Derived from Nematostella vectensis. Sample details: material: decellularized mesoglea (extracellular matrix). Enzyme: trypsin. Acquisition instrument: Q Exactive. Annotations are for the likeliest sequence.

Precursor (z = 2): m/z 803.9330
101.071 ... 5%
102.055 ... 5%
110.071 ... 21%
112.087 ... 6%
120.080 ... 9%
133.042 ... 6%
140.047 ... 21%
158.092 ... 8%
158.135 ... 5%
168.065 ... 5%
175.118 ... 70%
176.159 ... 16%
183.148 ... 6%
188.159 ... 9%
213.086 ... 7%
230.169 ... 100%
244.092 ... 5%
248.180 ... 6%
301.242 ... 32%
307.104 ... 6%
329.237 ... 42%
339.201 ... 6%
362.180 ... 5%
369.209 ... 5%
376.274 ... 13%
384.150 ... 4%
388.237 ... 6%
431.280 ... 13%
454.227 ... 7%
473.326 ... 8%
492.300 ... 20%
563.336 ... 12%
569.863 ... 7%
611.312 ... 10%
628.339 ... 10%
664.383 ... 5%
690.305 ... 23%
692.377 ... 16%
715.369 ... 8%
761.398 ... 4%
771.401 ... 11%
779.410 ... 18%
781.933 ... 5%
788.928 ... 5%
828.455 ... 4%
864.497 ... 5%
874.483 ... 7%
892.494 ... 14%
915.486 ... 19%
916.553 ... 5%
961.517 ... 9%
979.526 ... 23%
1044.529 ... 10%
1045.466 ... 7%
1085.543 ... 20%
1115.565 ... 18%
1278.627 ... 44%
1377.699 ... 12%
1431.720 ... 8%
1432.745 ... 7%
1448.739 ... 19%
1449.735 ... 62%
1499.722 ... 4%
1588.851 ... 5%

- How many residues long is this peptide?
  The peptide is 12 residues long.

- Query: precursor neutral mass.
  M = (m/z − 1.00728) × 2 = 1605.851 Da.

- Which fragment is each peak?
  y1 (175.12); y5 (628.34); y6 (715.37); y7 (828.46); y8 (915.49); y9 (1044.53); y10 (1115.57); y11 (1278.63); b1 (329.24); b2 (492.30); b3 (563.34); b4 (692.38); b5 (779.41); b6 (892.49); b7 (979.53); b11 (1432.75); y1-NH3 (158.09); y5-NH3 (611.31); b5-H2O (761.40); b6-H2O (874.48); b7-H2O (961.52); a1 (301.24); a4 (664.38); a6 (864.50); internal QD (244.09); internal PLQ (339.20); internal PLQD (454.23); imm. Q (101.07); imm. E (102.06); imm. R-NH3 (112.09); intact tag (230.17)

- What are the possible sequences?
  (tmt)-VYAESLSPLQDR
Confidence: confident, 99%

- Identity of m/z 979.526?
  For m/z 979.526, the assignment is b7: the first 7 residues (VYAESLS), charge 1+.

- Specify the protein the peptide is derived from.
  COMM domain-containing protein (NEMVEDRAFT_v1g158694, A7RHE2), residues 109 to 120.